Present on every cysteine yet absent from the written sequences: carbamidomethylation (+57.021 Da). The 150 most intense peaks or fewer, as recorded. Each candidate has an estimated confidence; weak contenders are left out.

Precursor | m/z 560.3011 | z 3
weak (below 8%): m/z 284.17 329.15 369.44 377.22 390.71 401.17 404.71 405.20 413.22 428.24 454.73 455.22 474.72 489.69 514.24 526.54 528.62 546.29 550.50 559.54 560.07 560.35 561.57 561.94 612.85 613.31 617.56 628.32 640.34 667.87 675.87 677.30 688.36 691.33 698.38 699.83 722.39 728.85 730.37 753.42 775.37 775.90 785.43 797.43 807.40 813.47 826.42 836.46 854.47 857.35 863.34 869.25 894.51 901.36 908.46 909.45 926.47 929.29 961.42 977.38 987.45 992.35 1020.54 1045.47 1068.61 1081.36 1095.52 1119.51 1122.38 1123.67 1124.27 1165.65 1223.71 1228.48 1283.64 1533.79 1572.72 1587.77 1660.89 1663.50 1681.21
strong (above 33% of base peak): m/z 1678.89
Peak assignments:
mz,ion
284.17,y2 +HK
640.34,y5 +DQI
753.42,y6 +I
854.47,y7 +T
1068.61,y8 +K(hib)
1165.65,y9 +P
675.87,y11(2+) +QG
329.15,b3 +RGD
514.24,b5 +QG
413.22,b7(2+) +PK(hib)
926.47,b8 +T
836.46,y7-H2O
807.40,b7-H2O
908.46,b8-H2O
454.73,b8-H2O(2+)
1678.89,prec
Hits:
1. RGDQGPK(hib)TIDQIHK: 40%
2. another sequence or form: 60%
Precursor neutral mass: 1677.881 Da

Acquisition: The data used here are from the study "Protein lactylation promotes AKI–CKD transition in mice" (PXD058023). The sample comes from Mus musculus. Protein digestion was performed with trypsin. The spectra were recorded on timsTOF Pro. The peak lists were processed by MaxQuant, which moves fragments of known charge to their 1+ m/z.